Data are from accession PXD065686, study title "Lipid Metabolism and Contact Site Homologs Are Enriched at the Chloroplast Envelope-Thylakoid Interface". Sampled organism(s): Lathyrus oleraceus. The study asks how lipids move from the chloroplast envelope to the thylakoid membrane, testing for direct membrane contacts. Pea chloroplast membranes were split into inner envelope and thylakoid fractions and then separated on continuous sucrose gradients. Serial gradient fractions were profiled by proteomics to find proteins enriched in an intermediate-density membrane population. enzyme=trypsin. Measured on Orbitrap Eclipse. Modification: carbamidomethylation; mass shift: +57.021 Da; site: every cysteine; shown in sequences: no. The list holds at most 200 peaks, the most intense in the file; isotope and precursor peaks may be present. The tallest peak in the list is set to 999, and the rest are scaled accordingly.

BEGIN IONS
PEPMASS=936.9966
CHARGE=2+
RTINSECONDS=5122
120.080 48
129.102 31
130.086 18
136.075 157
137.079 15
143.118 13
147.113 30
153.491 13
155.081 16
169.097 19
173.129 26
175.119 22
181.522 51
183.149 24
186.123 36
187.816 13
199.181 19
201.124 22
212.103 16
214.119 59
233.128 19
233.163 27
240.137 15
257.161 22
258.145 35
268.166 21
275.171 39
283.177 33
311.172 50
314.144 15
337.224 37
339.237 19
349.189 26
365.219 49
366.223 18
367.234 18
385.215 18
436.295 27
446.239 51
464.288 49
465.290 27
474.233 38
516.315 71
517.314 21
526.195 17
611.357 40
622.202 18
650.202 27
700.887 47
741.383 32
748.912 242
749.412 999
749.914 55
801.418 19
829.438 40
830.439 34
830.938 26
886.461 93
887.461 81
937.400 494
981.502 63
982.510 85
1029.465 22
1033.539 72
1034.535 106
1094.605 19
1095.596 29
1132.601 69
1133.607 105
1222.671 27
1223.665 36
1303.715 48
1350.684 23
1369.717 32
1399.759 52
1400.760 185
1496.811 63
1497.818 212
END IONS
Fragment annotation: 147.113 is y1, 275.171 is y2, 516.315 is y4, 829.438 is y7, 886.461 is y8, 1033.539 is y9, 1132.601 is y10, 1399.759 is y13, 1496.811 is y14, 748.912 is y14 2+, 214.119 is b3, 474.233 is b5, 741.383 is b8, 129.102 is y1-H2O, 130.086 is y1-NH3, 257.161 is y2-H2O, 258.145 is y2-NH3, 186.123 is a3, 446.239 is a5, 268.166 is internal PGI, 365.219 is internal PPGI, 367.234 is internal PGIV, 464.288 is internal PPGIV, 611.357 is internal PPGIVF, 120.080 is F immonium, 136.075 is Y immonium, 137.079 is Y immonium M+1, 366.223 is internal PPGI M+1, 465.290 is internal PPGIV M+1, 517.314 is y4 M+1, 830.439 is y7 M+1, 887.461 is y8 M+1
Match: GGVYPPGIVFGPTDLQQK
Est. probability: 99%
Alternative assignments: none in contention
Explained intensity: 34%
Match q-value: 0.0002
Precursor neutral mass: 1871.979 Da